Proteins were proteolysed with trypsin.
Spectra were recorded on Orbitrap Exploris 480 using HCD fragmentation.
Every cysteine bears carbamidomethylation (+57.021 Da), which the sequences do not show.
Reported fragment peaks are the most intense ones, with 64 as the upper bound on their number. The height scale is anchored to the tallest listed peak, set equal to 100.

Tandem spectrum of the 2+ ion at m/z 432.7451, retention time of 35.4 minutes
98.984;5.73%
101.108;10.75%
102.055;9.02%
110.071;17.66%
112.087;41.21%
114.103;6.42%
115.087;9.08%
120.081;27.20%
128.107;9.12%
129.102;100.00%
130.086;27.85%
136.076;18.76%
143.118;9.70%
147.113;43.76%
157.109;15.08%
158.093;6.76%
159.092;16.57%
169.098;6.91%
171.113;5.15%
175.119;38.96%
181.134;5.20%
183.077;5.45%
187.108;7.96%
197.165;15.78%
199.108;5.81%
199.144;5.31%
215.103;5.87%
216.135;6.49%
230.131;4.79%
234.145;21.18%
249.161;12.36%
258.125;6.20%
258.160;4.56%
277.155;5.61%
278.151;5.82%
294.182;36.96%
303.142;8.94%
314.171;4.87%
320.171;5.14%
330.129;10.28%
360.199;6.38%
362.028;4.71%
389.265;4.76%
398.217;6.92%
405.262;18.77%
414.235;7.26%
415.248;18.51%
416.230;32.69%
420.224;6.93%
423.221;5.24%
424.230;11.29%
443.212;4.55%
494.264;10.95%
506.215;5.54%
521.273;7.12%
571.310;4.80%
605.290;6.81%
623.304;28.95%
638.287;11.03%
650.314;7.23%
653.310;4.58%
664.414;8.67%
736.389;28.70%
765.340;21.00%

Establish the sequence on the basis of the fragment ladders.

Converting the precursor at m/z 432.7451 (2+) to neutral mass gives 863.476 Da.

For the y series, read from the C-terminus and start from water plus a proton (19.018):
y1 147.113: +128.095 = K
y2 294.182: +147.069 = F
y3 423.221: +129.039 = E
y4 494.264: +71.043 = A
y5 623.304: +129.040 = E
y6 736.389: +113.085 = L/I
From the final y ion to the full peptide (MH+): 128.09 = K

It matches KIEAEFK, which is 863.475 Da by calculation. The ladders do not distinguish L from I.

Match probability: 99%
Fragment matches: 129.102 y1-H2O; 147.113 y1; 294.182 y2; 623.304 y5; 736.389 y6; 130.086 y1-NH3; 120.081 imm F; 424.230 precursor-NH3++; 494.264 y4; 101.108 a1; 330.129 int EAE; 102.055 imm E; 605.290 y5-H2O; 277.155 y2-NH3; 423.221 y3; 314.171 int IEA; 571.310 b5; 443.212 int IEAE
Likely co-fragmented peptide: VDETWSK [z=2] - 215.103 b2; 234.145 y2; 420.224 y3; 521.273 y4; 650.314 y5; 765.340 y6